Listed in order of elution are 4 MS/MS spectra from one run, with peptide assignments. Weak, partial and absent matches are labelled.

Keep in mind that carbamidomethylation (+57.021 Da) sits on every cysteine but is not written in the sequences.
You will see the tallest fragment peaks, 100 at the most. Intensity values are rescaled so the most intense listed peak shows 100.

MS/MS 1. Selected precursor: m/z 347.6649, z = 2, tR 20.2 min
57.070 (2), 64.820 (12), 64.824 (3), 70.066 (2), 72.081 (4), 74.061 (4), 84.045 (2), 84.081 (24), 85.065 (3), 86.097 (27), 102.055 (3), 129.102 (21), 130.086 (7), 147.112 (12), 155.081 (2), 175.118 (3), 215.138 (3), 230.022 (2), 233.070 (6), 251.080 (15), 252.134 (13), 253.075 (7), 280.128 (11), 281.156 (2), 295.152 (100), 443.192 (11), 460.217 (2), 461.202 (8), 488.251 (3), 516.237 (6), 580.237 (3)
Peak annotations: none
Ranking: no confident match
Observed mass: 693.315 Da

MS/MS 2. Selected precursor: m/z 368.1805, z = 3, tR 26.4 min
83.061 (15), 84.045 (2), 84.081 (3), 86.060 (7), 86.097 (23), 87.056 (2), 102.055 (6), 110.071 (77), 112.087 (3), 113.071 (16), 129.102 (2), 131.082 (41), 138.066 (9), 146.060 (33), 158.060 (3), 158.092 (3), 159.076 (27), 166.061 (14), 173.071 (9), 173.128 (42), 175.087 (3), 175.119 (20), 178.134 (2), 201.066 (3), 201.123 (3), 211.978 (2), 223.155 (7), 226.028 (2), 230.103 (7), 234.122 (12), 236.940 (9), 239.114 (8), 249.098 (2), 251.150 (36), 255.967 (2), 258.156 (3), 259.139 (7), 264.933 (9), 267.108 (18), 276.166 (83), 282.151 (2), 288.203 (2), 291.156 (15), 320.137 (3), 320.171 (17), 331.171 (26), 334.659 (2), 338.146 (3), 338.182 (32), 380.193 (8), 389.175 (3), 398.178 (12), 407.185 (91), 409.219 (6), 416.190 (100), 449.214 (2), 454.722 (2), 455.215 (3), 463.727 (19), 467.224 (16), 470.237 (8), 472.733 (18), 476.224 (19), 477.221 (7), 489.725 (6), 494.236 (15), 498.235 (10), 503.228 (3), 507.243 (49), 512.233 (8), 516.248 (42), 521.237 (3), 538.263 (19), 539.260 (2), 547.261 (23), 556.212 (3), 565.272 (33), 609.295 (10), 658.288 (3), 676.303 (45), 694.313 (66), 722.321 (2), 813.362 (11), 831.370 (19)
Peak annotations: 175.119 [y1 +R]; 694.313 [y6]; 831.370 [y7 +H]; 416.190 [y7(2+)]; 472.733 [y8(2+) +L]; 159.076 [b2 +SA]; 409.219 [b4 +LH]; 291.156 [b6(2+) +TA]; 158.092 [y1-NH3]; 676.303 [y6-H2O]; 813.362 [y7-H2O]; 407.185 [y7-H2O(2+)]; 463.727 [y8-H2O(2+)]; 282.151 [b6-H2O(2+)]; 131.082 [a2]; 223.155 [LH-CO internal]; 239.114 [HT internal]; 251.150 [LH internal]; 84.045 [E-H2O immonium]; 86.097 [L/I immonium]; 102.055 [E immonium]; 110.071 [H immonium]; 112.087 [R-NH3 immonium]
Ranking:
* SALHTASEMR, probability 25%
Observed mass: 1101.520 Da

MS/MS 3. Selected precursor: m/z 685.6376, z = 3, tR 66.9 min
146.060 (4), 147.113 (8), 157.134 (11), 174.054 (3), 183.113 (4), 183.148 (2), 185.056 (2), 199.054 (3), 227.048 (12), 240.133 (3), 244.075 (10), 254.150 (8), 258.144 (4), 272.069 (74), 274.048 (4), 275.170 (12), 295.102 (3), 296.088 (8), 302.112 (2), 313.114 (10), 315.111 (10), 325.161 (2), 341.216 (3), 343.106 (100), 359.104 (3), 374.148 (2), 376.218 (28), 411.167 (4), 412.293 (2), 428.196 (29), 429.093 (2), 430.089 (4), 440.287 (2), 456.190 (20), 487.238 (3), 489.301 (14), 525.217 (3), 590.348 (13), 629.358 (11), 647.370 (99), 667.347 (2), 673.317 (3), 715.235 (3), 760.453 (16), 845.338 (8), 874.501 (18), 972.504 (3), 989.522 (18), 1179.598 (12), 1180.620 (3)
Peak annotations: none
Ranking: no peptide assigned
Observed mass: 2053.891 Da

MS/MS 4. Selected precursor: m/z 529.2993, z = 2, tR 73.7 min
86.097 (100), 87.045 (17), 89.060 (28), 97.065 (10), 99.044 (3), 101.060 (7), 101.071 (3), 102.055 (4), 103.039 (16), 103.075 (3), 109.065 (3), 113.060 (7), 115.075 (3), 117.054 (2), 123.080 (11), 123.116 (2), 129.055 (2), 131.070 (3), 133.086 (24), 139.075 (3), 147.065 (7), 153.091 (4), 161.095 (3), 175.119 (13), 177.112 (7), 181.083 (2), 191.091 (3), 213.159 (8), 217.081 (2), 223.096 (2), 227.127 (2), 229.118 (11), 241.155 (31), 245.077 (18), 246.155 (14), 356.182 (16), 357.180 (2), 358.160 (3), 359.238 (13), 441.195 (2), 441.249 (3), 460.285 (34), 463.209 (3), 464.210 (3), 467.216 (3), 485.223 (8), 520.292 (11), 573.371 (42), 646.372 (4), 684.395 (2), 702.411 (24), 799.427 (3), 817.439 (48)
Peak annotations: none
Ranking: no confident match
Observed mass: 1056.584 Da

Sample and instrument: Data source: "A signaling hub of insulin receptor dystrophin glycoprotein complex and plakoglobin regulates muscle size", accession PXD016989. The biological material was derived from Mus musculus. Sample details: extract: anion exchange (Resource Q) protein complex fraction, SDS-PAGE lane in-gel digest. Proteins were cut into peptides with trypsin. How were the spectra acquired? On Q Exactive, using HCD.